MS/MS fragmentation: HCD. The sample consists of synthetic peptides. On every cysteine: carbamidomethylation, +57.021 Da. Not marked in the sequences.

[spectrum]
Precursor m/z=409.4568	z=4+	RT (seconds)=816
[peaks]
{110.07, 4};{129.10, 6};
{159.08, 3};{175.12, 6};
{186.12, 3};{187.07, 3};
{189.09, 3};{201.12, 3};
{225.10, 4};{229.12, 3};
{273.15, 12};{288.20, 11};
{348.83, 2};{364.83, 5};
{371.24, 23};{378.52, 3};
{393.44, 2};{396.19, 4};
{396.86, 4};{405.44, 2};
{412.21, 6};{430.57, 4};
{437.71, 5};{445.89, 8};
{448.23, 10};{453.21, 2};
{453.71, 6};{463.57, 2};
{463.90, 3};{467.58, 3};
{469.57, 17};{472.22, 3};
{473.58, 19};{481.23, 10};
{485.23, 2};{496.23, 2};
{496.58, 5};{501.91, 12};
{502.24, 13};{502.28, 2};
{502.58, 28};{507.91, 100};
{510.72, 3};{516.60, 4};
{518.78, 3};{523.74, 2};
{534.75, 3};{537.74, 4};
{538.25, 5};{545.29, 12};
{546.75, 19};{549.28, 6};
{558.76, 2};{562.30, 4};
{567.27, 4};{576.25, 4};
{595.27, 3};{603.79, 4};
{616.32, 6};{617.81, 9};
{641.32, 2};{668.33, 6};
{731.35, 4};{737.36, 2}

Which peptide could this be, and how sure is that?
IDATHKTHDNMPVR - 99%

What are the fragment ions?
110.07 = immonium H; 159.08 = internal-DA-CO; 175.12 = y(1); 186.12 = y(3)++; 187.07 = internal-DA; 201.12 = a(2); 229.12 = b(2); 371.24 = y(3); 378.52 = b(10)+++; 412.21 = y(10)+++; 445.89 = y(11)+++; 469.57 = y(12)+++; 485.23 = y(8)++; 502.28 = y(4); 507.91 = y(13)+++; 549.28 = y(9)++; 558.76 = b(10)-NH3++; 567.27 = b(10)++; 616.32 = y(5); 617.81 = y(10)++; 668.33 = y(11)++; 731.35 = y(6)